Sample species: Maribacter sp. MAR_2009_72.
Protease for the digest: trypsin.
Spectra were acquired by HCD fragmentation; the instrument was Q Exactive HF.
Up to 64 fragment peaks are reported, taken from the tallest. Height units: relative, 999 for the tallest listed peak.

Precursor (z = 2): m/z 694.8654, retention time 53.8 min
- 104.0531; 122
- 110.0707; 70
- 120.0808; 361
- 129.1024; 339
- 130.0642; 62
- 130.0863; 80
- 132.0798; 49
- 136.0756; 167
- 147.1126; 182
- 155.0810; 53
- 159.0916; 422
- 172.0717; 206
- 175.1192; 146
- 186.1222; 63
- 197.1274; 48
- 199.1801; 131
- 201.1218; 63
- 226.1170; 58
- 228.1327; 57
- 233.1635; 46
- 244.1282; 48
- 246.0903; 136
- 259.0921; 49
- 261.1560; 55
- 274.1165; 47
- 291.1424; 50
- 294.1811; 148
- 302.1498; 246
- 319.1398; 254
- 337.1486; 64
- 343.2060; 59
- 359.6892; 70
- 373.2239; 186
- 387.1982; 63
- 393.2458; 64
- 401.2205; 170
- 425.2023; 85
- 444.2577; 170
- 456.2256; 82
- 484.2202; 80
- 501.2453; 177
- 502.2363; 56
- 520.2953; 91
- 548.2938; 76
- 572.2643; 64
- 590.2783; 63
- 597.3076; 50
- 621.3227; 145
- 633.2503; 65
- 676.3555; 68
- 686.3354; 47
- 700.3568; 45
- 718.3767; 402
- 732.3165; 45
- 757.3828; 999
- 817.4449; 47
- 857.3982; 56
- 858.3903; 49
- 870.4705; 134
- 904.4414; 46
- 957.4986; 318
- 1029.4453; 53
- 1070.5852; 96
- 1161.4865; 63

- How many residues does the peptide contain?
  The peptide is 13 residues long.

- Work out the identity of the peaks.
  m/z 175.1192: y1 +R
m/z 343.2060: y3 +PA
m/z 444.2577: y4 +T
m/z 757.3828: y7 +PTD
m/z 870.4705: y8 +I
m/z 957.4986: y9 +S
m/z 1070.5852: y10 +L
m/z 172.0717: b2 +GN
m/z 319.1398: b3 +F
m/z 501.2453: b5-H2O
m/z 291.1424: a3
m/z 120.0808: imm(F)

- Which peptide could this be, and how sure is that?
  GNFLSIPTDTPAR, probability 0.99

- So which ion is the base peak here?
  Peak at m/z 757.3828, assigned y7: the last 7 residues (PTDTPAR), charge 1+.